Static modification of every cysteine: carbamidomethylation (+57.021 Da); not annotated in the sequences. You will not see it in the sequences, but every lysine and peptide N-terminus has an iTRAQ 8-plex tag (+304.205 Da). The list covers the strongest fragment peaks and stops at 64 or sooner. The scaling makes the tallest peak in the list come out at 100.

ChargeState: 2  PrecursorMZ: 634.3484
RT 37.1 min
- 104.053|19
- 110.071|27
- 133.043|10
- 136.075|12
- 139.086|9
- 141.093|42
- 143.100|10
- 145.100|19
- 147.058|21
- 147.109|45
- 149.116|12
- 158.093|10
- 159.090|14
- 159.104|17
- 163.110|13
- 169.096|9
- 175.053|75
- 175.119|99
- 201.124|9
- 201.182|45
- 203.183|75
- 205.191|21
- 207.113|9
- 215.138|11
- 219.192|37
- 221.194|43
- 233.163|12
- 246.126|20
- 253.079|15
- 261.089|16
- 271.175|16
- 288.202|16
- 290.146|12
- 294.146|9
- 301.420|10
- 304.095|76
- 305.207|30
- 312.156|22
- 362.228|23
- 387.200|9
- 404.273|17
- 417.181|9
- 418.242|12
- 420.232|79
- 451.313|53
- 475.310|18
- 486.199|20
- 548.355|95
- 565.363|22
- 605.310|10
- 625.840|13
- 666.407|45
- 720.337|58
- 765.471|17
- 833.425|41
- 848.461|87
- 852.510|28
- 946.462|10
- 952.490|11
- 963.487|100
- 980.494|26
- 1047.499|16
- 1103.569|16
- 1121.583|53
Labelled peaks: 175.119 -> y1 +R; 288.202 -> y2 +I; 548.355 -> y4 +LF; 848.461 -> y7 +GQD; 420.232 -> b1 +D; 605.310 -> b3 +GQ; 720.337 -> b4 +D; 833.425 -> b5 +L; 980.494 -> b6 +F; 158.093 -> y1-17; 271.175 -> y2-17; 418.242 -> y3-17; 625.840 -> p-17(2+)
Best candidate: DGQDLFIR, probability 0.99
Intensity explained: 30%
Bond coverage: 6 of 7
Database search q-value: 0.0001
Termini: one end was not made by the enzyme

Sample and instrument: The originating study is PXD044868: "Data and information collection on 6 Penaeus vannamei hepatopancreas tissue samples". This one is from Penaeus vannamei. Experimental condition: material: hepatopancreas; treatment: white spot syndrome virus infection; time: 12 h post infection. The protease here was trypsin. Note that the instrument was Q Exactive HF.